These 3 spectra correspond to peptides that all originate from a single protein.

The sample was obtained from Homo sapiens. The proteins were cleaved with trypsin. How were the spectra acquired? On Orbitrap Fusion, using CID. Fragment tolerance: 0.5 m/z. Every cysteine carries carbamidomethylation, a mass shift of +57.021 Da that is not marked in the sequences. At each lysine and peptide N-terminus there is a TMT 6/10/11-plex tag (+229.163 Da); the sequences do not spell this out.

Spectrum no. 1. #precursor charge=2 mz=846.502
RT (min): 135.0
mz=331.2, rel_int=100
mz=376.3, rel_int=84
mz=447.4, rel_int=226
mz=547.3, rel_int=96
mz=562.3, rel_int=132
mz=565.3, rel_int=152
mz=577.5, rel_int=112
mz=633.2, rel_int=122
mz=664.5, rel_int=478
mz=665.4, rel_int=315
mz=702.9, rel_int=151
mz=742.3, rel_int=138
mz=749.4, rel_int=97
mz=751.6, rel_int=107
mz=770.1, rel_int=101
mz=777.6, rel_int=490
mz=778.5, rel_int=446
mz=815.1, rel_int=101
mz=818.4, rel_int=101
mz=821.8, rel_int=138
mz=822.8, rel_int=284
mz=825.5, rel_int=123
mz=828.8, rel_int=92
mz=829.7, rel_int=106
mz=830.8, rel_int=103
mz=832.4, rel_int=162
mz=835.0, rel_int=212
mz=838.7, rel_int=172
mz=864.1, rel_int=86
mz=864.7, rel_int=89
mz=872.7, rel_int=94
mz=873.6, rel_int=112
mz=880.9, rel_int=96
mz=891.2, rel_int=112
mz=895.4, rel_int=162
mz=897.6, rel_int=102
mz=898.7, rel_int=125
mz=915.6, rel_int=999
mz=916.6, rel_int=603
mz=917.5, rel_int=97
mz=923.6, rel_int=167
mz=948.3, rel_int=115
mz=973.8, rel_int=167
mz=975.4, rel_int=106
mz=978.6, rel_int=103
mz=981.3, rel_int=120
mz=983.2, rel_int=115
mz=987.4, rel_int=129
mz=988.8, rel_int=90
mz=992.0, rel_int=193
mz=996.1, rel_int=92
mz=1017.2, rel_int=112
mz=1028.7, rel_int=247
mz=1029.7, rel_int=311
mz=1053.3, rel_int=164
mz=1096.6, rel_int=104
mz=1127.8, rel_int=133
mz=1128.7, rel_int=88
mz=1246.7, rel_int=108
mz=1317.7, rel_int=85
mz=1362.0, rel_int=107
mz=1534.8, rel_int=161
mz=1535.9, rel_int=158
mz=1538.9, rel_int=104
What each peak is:
376.3 → y1
447.4 → y2
818.4 → y5
915.6 → y6
1028.7 → y7
1127.8 → y8
1362.0 → y10
331.2 → b1
565.3 → b3
664.5 → b4
777.6 → b5
897.6 → y6-18
898.7 → y6-17
547.3 → b3-18
916.6 → y6 isotope
1128.7 → y8 isotope
Ranking:
  TSFVLPLEEAK (99%)

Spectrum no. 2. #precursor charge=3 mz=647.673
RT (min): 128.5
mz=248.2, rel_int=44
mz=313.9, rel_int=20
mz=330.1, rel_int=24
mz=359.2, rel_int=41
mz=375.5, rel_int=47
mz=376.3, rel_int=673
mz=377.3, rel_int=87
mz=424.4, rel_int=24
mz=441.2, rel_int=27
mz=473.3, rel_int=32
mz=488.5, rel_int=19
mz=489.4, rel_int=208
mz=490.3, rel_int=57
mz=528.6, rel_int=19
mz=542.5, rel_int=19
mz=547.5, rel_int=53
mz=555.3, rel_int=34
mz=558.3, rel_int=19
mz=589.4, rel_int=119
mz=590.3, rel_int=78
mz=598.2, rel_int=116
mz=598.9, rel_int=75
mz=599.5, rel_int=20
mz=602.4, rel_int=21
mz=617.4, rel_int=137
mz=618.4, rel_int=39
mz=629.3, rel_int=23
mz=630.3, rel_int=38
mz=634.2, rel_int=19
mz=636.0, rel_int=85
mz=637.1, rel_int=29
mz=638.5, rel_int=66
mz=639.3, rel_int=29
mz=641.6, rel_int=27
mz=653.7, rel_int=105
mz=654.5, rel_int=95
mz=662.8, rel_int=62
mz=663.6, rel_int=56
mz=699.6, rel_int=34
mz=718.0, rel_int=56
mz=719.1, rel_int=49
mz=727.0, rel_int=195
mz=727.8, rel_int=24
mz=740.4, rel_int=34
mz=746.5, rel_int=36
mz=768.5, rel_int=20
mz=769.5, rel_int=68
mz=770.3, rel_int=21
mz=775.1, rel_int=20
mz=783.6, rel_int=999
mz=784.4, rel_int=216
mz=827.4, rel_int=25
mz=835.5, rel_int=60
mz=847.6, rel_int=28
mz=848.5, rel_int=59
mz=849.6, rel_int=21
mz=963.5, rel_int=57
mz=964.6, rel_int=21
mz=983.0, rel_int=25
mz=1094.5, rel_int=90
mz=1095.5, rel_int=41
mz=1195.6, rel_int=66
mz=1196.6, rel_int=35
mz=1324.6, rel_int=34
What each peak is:
376.3 → y1
489.4 → y2
617.4 → y3
746.5 → y4
847.6 → y5
424.4 → y5^2+
848.5 → b5
963.5 → b6
1094.5 → b7
1195.6 → b8
598.2 → b8^2+
1324.6 → b9
727.0 → b10^2+
783.6 → b11^2+
359.2 → y1-17
589.4 → b8-18^2+
653.7 → b9-18^2+
490.3 → y2 isotope
618.4 → y3 isotope
849.6 → b5 isotope
964.6 → b6 isotope
1095.5 → b7 isotope
1196.6 → b8 isotope
Ranking:
  FNVEEDMTEQIK (99%)

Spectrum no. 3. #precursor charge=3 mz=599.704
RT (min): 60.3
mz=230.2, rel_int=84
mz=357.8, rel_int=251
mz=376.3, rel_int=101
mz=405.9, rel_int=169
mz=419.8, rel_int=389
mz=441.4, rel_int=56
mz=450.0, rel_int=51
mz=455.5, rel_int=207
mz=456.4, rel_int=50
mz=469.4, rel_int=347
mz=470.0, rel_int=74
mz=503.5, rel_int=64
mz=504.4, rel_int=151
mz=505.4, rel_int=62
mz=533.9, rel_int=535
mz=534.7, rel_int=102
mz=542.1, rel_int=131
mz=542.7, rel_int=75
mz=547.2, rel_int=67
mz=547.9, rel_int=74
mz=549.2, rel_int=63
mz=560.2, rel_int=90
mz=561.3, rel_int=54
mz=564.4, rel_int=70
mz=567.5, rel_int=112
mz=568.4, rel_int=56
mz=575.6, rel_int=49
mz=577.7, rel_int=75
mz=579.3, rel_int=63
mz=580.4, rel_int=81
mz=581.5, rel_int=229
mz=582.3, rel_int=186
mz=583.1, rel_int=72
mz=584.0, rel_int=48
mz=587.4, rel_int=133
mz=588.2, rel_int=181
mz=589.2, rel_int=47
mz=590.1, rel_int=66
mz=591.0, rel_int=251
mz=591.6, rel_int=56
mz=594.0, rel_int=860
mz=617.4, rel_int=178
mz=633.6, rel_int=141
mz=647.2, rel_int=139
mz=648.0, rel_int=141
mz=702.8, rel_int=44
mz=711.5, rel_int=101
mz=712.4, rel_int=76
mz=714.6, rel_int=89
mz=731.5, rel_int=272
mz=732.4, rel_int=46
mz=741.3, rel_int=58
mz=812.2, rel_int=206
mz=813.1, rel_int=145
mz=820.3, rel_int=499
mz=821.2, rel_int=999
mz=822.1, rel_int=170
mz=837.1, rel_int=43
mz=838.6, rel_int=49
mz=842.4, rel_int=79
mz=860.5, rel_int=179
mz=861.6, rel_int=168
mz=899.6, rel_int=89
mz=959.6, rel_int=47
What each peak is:
376.3 → y1
504.4 → y2
617.4 → y3
731.5 → y4
860.5 → y5
959.6 → y6
587.4 → b1
838.6 → b3
419.8 → b3^2+
469.4 → b4^2+
533.9 → b5^2+
591.0 → b6^2+
711.5 → b8^2+
594.0 → parent-18^3+
505.4 → y2 isotope
732.4 → y4 isotope
Ranking:
  KNHVENLQK (99%)

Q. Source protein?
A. S-adenosylmethionine-dependent nucleotide dehydratase RSAD2 (RSAD2, Q8WXG1).

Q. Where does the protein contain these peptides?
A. TSFVLPLEEAK (96-106), KNHVENLQK (198-206), FNVEEDMTEQIK (227-238).

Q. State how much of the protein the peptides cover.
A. 32 of the 361 residues, or 9%.